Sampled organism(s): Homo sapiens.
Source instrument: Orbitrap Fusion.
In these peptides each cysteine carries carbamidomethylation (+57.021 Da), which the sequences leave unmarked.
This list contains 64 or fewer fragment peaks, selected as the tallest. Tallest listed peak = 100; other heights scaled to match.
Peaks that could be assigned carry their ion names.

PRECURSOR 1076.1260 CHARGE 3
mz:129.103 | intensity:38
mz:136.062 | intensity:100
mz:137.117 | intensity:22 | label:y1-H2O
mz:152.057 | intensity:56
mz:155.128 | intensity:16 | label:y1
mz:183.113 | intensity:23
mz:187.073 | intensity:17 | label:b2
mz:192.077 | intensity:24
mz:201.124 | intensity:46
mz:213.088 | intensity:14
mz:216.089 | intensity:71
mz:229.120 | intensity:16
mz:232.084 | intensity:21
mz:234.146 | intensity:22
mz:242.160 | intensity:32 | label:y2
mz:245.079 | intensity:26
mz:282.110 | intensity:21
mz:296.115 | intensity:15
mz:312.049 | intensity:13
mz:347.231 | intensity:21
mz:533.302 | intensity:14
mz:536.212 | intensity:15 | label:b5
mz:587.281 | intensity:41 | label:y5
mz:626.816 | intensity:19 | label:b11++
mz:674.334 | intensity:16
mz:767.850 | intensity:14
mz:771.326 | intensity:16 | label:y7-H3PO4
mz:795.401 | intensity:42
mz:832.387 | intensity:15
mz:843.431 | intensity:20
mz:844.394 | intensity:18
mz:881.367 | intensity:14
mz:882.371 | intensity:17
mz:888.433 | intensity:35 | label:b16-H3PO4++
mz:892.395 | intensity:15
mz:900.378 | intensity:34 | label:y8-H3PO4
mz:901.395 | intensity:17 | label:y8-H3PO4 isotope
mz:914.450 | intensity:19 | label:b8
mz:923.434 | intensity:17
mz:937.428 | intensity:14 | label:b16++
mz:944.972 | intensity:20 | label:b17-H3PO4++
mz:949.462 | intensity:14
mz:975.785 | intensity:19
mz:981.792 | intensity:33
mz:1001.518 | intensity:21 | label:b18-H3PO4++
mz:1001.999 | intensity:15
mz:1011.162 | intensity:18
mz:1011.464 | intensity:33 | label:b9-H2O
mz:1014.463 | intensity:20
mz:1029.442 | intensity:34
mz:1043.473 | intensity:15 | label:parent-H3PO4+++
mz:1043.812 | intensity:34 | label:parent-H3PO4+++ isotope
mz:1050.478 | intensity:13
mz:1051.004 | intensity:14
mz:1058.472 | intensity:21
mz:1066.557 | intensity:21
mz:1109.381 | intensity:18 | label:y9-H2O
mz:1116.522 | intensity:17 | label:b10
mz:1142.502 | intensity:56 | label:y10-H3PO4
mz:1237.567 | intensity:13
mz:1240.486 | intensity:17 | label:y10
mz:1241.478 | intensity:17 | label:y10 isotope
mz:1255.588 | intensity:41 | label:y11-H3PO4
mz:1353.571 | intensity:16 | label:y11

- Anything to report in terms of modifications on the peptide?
  Yes, it is modified: a heavy SILAC label on K6, a heavy SILAC label on K11, phosphorylation on S12, phosphorylation on S21 and a heavy SILAC label on K27.

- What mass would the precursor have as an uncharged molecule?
  Mass (neutral) 3225.356 Da, computed as (m/z − 1.00728) × 3.

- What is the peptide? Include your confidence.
  1. ADPDHK(+8.01)ELDSK(+8.01)S(+79.97)PDEIILEES(+79.97)DSEESK(+8.01), very likely

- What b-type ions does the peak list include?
  b2, b5, b8, b10, b11 and b16.

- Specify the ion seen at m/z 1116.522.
  m/z 1116.522 is identified as b10, representing the first 10 residues (ADPDHKELDS), charge 1+.

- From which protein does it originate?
  Homeobox protein HMX3 (HMX3, A6NHT5), residues 160 to 186.